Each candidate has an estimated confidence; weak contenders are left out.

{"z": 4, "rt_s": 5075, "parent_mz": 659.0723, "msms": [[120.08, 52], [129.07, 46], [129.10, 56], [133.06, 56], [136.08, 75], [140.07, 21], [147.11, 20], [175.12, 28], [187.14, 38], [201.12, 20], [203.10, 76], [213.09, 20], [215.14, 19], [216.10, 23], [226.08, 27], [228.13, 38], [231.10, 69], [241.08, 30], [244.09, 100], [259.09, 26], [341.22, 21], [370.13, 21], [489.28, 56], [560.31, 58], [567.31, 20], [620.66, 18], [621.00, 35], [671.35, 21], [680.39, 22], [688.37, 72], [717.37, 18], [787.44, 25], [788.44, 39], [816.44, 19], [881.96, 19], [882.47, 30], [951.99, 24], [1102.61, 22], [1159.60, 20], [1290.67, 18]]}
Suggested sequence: TEEEEISLIHFFGEEYLEYKK
Certainty: 0.90
Close rivals: n/a
PTMs: none; Formula: C122H177N25O40; Calculated mass: 2632.2585 Da; Precursor mass error: +0.6 ppm; Share of listed intensity explained: 31%; From protein: Protein-S-isoprenylcysteine O-methyltransferase (ICMT, O60725); Organism: Homo sapiens; Measured neutral mass: 2632.260 Da
Peak identities: 147.11 y1; 567.31 y4; 680.39 y5; 951.99 y15++; 231.10 b2; 129.10 y1-H2O; 213.09 b2-H2O; 203.10 a2; 120.08 imm F; 136.08 imm Y

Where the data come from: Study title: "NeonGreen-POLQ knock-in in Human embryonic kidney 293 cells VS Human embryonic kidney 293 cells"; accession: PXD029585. This one is from Homo sapiens. Experimental condition: strain: HEK-293T; material: nuclear extract; extract: mNeonGreen-Trap immunoprecipitation. Proteins were proteolysed with trypsin. Fragment spectra were generated by HCD and measured on Orbitrap Exploris 480.